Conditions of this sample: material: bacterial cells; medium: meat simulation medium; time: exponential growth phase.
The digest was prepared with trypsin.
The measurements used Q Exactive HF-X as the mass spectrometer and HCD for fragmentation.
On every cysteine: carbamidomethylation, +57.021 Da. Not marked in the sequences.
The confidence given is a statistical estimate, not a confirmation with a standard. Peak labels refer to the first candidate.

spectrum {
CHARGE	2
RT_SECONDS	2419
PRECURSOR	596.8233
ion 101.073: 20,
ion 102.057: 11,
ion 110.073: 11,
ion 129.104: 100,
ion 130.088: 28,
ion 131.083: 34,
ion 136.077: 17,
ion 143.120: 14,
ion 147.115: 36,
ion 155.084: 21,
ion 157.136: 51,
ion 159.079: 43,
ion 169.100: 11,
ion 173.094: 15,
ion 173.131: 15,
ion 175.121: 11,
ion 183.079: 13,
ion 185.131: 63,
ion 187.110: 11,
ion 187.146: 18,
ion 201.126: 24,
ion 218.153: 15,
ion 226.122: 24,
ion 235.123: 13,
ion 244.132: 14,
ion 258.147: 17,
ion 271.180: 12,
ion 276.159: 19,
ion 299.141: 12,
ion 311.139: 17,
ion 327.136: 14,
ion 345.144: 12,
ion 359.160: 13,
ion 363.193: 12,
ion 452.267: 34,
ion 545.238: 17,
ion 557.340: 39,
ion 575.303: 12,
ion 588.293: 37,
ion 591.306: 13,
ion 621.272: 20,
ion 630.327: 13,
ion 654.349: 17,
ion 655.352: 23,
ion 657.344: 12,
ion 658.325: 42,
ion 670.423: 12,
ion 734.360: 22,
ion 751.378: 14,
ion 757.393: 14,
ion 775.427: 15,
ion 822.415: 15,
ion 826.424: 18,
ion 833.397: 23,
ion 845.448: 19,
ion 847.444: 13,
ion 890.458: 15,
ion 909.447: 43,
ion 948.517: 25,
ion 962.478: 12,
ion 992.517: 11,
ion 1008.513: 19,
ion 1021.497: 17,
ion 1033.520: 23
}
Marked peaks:
- 147.115: y1 +K
- 751.378: y6
- 822.415: y7 +A
- 909.447: y8 +S
- 1008.513: y9 +V
- 185.131: b2 +AL
- 129.104: y1-H2O
- 130.088: y1-NH3
- 244.132: y2-NH3
- 845.448: y8-CH4SO
- 654.349: b7-H2O
- 157.136: a2
- 258.147: int(VSA)
- 102.057: immonium E
Best match: ALVSATEM(ox)LNK
ID confidence: 99%
Mods: oxidation on M8 | Theoretical neutral mass: 1191.6169 Da | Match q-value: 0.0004 | From protein: Fructose-1,6-bisphosphate aldolase, class II (fba, A0A2R7ZQQ4) | Taxon: Carnobacterium divergens